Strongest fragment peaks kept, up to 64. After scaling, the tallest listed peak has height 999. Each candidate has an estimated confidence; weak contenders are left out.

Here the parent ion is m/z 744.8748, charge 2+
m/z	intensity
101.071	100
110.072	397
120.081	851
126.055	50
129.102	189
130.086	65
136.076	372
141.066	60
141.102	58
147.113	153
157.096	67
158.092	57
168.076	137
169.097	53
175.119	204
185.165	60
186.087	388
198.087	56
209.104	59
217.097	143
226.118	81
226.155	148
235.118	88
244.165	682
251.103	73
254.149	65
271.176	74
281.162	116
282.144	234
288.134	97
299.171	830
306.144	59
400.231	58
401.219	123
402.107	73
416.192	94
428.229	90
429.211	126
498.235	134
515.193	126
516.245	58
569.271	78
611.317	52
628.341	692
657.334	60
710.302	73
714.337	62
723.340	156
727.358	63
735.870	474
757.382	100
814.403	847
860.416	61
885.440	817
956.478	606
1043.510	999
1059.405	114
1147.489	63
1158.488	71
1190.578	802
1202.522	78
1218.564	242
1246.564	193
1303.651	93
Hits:
1. QGLFSAAGEPNLER 0.99
Molecular formula: C64H101N19O22
Theoretical neutral mass: 1487.7369 Da
Precursor mass error: -1.2 ppm
Share of listed intensity explained: 65%
Bonds covered: 9 of 13
Source protein: Uncharacterized protein (110675180, A0A6I8U9H1)
Position in protein: 180-193
Organism: Aedes aegypti
Neutral mass: 1487.735 Da
Explained peaks: 1043.510 [y(10)] | 120.081 [Imm-F] | 814.403 [y(7)] | 299.171 [b(3)] | 885.440 [y(8)] | 1190.578 [y(11)] | 628.341 [y(5)] | 956.478 [y(9)] | 735.870 [parent-H2O(2+)] | 186.087 [b(2)] | 282.144 [b(3)-NH3] | 175.119 [y(1)] | 168.076 [b(2)-H2O] | 429.211 [b(4)-NH3] | 281.162 [b(3)-H2O] | 757.382 [y(6)] | 101.071 [a(1)] | 288.134 [internal-FSA-H2O] | 1303.651 [y(12)] | 428.229 [b(4)-H2O] | 271.176 [a(3)] | 657.334 [b(7)-H2O] | 306.144 [internal-FSA] | 516.245 [b(5)-NH3] | 158.092 [a(2)] | 611.317 [y(5)-NH3]

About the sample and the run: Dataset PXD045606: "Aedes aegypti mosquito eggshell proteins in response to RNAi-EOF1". Sample origin: Aedes aegypti aegypti. Aedes aegypti females were injected with dsRNA against eggshell organizing factor 1 (EOF1) or a firefly luciferase control, then blood fed. Eggshells from mature follicles were isolated and their proteins compared by proteomics to find proteins changed by EOF1 knockdown. Eggshells enriched by Dounce homogenization and filtration, extracted in 6 M guanidine HCl, ethanol precipitated, run 1 cm into SDS-PAGE gel, in-gel trypsin/LysC digestion, Q Exactive Plus nanoESI LC-MS/MS. Sample conditions: material: eggshell from mature ovarian follicles; extract: 6 M guanidine hydrochloride extraction, gel band; time: 4 days after blood meal. The proteins were cleaved with trypsin. Spectra from Q Exactive Plus.